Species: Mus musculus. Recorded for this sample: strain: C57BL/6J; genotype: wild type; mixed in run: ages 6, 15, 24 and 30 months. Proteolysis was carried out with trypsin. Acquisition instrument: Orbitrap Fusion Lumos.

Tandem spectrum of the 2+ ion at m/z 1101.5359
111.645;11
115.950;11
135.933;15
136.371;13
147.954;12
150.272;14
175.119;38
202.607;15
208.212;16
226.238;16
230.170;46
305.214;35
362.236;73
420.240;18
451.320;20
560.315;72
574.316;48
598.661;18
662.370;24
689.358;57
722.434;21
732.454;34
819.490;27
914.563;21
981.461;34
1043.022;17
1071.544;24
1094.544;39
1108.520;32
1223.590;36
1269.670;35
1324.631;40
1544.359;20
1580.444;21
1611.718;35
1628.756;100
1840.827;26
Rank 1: (+304.21)-GPDW(+3.99)NTELYEEGGATVR, good
Formula: C89[13C]7H145N23[15N]2O34
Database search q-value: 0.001
Observed mass: 2201.057 Da
Order not shown by the fragments: P2-D3, W4-N5, Y9-E10, G12-V16
Labelled peaks: 175.119 [y1], 560.315 [y6], 689.358 [y7], 981.461 [y9], 1094.544 [y10], 1223.590 [y11], 1324.631 [y12], 1628.756 [y14], 1840.827 [y16], 362.236 [b1], 574.316 [b3], 1108.520 [b7], 1611.718 [y14-NH3], 305.214 [tag ion]